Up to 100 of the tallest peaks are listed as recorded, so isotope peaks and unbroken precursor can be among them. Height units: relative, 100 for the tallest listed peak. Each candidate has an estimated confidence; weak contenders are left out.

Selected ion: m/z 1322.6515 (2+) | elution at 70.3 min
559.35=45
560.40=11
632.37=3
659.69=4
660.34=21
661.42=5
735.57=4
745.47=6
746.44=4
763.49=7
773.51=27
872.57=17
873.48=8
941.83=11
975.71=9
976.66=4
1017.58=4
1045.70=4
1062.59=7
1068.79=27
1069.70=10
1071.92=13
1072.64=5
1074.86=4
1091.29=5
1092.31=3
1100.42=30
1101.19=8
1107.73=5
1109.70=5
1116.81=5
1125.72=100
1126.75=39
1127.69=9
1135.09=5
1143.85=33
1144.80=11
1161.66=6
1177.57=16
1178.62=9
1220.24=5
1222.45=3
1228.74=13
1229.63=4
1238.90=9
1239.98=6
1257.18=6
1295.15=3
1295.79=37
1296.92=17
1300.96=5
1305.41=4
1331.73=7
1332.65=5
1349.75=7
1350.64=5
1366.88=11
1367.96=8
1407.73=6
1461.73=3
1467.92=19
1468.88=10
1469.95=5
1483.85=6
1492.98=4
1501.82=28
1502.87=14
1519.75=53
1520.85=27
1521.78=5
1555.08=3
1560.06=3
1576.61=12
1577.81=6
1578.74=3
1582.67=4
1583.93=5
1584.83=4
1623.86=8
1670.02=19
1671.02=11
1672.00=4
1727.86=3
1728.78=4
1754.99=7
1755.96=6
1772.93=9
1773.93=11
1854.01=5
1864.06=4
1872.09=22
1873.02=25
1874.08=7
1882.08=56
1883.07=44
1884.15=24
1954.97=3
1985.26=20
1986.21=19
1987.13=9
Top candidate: MGGISGPYPDSDTAGIGPVVLTPEWK [99%]
Modifications: none | Error: -0.2 ppm | Measured neutral mass: 2643.288 Da
Peak assignments:
- y(4), 559.35
- y(4) isotope, 560.40
- y(5), 660.34
- y(5) isotope, 661.42
- a(8), 735.57
- b(8)-H2O, 745.47
- b(8), 763.49
- y(6), 773.51
- y(7), 872.57
- y(7) isotope, 873.48
- y(18)^2, 941.83
- b(11), 1062.59
- y(9), 1068.79
- y(9) isotope, 1069.70
- y(20)^2, 1071.92
- y(21)^2, 1100.42
- y(10)-H2O, 1107.73
- y(10), 1125.72
- y(10) isotope, 1126.75
- y(22)^2, 1143.85
- b(12), 1177.57
- b(12) isotope, 1178.62
- y(24)^2, 1228.74
- y(11), 1238.90
- y(11) isotope, 1239.98
- y(25)^2, 1257.18
- y(12), 1295.79
- y(12) isotope, 1296.92
- b(14)-H2O, 1331.73
- b(14)-H2O isotope, 1332.65
- y(13), 1366.88
- y(13) isotope, 1367.96
- y(14), 1467.92
- y(14) isotope, 1468.88
- b(16)-H2O, 1501.82
- b(16)-H2O isotope, 1502.87
- b(16), 1519.75
- b(16) isotope, 1520.85
- y(16), 1670.02
- y(16) isotope, 1671.02
- b(19)-H2O, 1754.99
- b(19)-H2O isotope, 1755.96
- b(19), 1772.93
- b(19) isotope, 1773.93
- b(20)-H2O, 1854.01
- y(18)-H2O, 1864.06
- b(20), 1872.09
- b(20) isotope, 1873.02
- y(18), 1882.08
- y(18) isotope, 1883.07

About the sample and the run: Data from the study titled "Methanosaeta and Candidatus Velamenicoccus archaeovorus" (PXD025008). Conditions of this sample: run type: fraction series; organism: Methanosaeta and Candidatus Velamenicoccus archaeovorus (enrichment culture); material: cells; medium: methanogenic medium with limonene as carbon source; fraction: gel slice 10. The enzyme used for digestion was trypsin. Instrument: LTQ Orbitrap Velos; fragmentation: CID. Low-resolution MS/MS; allow 0.5 m/z on fragment masses.